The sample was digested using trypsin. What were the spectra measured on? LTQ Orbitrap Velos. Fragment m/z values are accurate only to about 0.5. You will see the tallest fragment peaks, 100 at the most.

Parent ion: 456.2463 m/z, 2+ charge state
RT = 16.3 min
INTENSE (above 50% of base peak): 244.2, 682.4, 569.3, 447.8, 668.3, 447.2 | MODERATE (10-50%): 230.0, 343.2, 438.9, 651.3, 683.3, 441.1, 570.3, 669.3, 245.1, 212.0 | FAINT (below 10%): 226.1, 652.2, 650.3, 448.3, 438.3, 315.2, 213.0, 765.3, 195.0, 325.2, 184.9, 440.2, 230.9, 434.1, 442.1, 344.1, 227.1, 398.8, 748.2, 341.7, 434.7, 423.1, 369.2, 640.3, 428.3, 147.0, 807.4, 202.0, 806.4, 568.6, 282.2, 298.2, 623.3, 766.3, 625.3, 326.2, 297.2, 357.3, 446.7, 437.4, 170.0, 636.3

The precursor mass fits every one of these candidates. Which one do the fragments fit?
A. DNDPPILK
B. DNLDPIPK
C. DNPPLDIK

B = DNLDPIPK. How many b and y ions does each candidate match? 8 for A, 11 for B and 8 for C.

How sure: confident
Assigned peaks: 244.2 = y2; 569.3 = y5; 682.4 = y6; 398.8 = y7^2; 230.0 = b2; 343.2 = b3; 668.3 = b6; 765.3 = b7; 226.1 = y2-18; 212.0 = b2-18; 325.2 = b3-18; 440.2 = b4-18; 441.1 = b4-17; 650.3 = b6-18; 651.3 = b6-17; 748.2 = b7-17; 315.2 = a3; 447.2 = parent-18^2; 442.1 = b4-17+i; 570.3 = y5+i; 652.2 = b6-17+i; 669.3 = b6+i; 683.3 = y6+i; 766.3 = b7+i